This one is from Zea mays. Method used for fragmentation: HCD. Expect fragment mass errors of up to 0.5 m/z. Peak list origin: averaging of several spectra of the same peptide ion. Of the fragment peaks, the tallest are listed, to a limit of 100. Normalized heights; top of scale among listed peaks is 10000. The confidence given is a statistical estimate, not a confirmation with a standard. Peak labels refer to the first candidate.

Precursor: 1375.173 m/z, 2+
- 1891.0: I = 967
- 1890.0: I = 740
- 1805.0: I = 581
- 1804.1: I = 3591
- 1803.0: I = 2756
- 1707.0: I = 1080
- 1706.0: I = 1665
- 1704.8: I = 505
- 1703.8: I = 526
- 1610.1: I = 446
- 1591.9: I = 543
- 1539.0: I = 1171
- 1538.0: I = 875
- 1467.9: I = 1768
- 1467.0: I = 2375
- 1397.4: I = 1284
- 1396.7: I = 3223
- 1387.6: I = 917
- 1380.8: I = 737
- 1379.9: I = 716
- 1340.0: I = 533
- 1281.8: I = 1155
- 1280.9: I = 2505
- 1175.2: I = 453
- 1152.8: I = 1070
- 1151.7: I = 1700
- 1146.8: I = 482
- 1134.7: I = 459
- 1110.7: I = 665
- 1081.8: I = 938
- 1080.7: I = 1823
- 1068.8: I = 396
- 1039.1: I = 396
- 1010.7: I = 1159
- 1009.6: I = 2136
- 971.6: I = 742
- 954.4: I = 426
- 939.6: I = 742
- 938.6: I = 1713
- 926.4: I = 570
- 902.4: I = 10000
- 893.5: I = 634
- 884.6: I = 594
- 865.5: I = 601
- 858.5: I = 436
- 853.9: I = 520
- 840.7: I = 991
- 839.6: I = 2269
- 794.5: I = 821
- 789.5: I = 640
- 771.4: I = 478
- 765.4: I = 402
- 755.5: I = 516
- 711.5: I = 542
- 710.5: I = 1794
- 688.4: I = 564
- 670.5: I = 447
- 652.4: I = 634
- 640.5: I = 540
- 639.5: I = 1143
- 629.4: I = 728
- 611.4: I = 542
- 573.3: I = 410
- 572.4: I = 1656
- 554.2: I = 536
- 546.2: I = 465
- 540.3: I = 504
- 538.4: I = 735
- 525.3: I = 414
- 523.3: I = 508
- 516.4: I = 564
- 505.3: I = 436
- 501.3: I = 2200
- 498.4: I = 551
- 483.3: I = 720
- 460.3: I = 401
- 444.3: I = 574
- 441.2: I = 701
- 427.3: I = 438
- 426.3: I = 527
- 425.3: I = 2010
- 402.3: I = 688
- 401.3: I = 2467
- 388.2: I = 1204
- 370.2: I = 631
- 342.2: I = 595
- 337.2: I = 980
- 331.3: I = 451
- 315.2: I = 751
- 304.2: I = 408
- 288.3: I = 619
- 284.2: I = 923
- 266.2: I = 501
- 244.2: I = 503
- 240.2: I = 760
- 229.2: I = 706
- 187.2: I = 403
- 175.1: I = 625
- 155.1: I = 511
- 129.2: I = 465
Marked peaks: y1+ (175.1) | y2+ (288.3) | y3+ (425.3) | y4+ (538.4) | y5+ (639.5) | y6+ (710.5) | y7+ (839.6) | y8+ (938.6) | y9+ (1009.6) | y10+ (1080.7) | y11+ (1151.7) | y12+ (1280.9) | y13+ (1379.9) | y14+ (1467.0) | y15+ (1538.0) | y17+ (1706.0) | y18+ (1803.0) | y18++ (902.4) | y23++ (1110.7) | y11-NH3+ (1134.7) | y16-NH3+ (1591.9) | b6-H2O+ (441.2) | y3+ iso1 (426.3) | y5+ iso1 (640.5) | y6+ iso1 (711.5) | y7+ iso1 (840.7) | y8+ iso1 (939.6) | y9+ iso1 (1010.7) | y10+ iso1 (1081.8) | y11+ iso1 (1152.8) | y12+ iso1 (1281.8) | y13+ iso1 (1380.8) | y14+ iso1 (1467.9) | y17+ iso1 (1707.0) | y18+ iso1 (1804.1)
Candidate: ASGGEGAGSGESPPAASVEAAAVEATLHIR - high
Modified residues: none
Elemental formula: C114H185N35O44
Monoisotopic mass: 2748.3315 Da
Share of listed intensity explained: 54%